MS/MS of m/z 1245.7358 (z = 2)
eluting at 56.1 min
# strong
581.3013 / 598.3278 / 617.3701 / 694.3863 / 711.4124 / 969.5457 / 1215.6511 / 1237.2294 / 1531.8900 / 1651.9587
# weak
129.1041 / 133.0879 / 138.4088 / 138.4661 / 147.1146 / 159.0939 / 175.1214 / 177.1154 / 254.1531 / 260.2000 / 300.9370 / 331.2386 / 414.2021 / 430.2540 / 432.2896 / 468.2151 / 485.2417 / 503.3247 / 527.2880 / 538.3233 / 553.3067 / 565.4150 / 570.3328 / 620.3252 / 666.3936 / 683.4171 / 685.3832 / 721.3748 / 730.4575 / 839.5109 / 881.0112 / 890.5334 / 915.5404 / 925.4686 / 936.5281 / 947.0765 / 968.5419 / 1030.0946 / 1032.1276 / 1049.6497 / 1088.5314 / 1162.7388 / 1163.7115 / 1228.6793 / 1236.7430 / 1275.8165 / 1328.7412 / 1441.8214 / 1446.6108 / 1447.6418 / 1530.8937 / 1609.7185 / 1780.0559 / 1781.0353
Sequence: LANEGLIKPILLGNENAINATAIK
Match confidence: 99%
PTMs: none | Chemical formula: C111H192N30O34 | Precursor mass error: +14.2 ppm | Explained intensity: 62% | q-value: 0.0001 | Protein's organism: Leuconostoc gasicomitatum | Stretches of unproven order: L1-E4, P9-I10, G13-E15, N16-A17
Fragment annotation:
1651.9587 → y16
581.3013 → b6-NH3
694.3863 → b7-NH3
598.3278 → b6
1237.2294 → prec-NH3++
711.4124 → b7
1215.6511 → y12
617.3701 → y6
890.5334 → y17++
1780.0559 → y17
570.3328 → a6
129.1041 → y1-H2O
468.2151 → b5-NH3
1328.7412 → y13
881.0112 → b17++
485.2417 → b5
1441.8214 → y14
331.2386 → y3
432.2896 → y4
839.5109 → b8
1275.8165 → b12
1032.1276 → y20++
1162.7388 → b11
683.4171 → a7
1049.6497 → b10
503.3247 → y5
1030.0946 → b20++
915.5404 → y9
414.2021 → internal-NEGL
947.0765 → y18++
730.4575 → y7
260.2000 → y2
147.1146 → y1

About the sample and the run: Conditions of this sample: material: bacterial cells; medium: meat simulation medium; time: exponential growth phase. The peptides come from proteins digested with trypsin. Tandem mass spectra were obtained on Q Exactive HF-X by means of HCD fragmentation.